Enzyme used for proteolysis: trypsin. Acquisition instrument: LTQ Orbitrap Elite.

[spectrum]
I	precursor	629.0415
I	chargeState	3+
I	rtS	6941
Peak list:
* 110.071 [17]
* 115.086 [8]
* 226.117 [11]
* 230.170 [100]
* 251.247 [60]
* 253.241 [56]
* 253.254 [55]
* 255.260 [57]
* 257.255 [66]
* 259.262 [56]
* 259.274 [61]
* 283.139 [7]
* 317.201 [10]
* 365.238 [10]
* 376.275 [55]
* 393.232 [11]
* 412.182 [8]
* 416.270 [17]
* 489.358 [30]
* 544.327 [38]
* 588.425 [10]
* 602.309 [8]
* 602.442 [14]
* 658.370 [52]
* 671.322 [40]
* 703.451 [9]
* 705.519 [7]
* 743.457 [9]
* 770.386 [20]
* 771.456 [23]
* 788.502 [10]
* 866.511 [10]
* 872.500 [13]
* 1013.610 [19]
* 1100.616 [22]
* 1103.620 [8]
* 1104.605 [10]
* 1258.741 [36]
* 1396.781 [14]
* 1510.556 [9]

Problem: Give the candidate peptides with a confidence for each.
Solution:
  (tmt)-SVQNLTPQGEIIK(tmt) (prob. 99%)

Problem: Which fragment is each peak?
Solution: whole tag at 230.17, y1 at 376.28, b4 at 658.37, b3 at 544.33, y2 at 489.36, b5 at 771.46, y7 at 1013.61, b2 at 416.27, y3 at 602.44, b6 at 872.50, b1 at 317.20, y5 at 788.50, a5 at 743.46, PQGE internal at 412.18, PQG internal at 283.14

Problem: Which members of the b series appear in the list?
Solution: b1, b2, b3, b4, b5 and b6.

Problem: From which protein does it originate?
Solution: Vitellogenin receptor (MGAL_10B056992, A0A8B6FRG8), residues 870 to 882.

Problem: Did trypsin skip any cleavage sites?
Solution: Missed cleavages: none.

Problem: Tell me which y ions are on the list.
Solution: y1, y2, y3, y5 and y7.